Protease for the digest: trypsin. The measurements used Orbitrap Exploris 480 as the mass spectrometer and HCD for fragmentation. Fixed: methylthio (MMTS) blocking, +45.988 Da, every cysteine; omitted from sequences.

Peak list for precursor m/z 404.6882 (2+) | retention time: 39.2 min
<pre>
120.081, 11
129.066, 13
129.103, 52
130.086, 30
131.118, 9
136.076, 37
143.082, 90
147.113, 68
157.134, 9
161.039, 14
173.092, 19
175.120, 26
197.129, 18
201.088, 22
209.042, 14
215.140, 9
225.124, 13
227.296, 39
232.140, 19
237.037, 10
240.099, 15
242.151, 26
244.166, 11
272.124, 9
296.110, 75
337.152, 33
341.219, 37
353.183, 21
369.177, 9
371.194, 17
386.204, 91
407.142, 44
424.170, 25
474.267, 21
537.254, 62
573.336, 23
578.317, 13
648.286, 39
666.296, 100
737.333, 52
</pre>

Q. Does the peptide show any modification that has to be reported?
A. Modifications to report: none.

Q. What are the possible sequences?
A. AAELQCK (high)

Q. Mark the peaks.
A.
147.113 y1
296.110 y2
424.170 y3
537.254 y4
666.296 y5
737.333 y6
143.082 b2
272.124 b3
129.103 y1-H2O
130.086 y1-NH3
407.142 y3-NH3
648.286 y5-H2O
173.092 int AE-CO
201.088 int AE
242.151 int LQ
353.183 int ELQ-H2O
371.194 int ELQ

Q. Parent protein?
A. Ribonuclease TUDOR 1 (TSN1, Q8VZG7), residues 349 to 355 (other genes whose proteins hold it: 2).

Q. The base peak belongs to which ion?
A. The peak at m/z 666.296 comes from y5, that is, the last 5 residues (ELQCK), charge 1+.

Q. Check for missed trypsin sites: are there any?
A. No site was missed.

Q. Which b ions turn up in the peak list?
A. b2 and b3.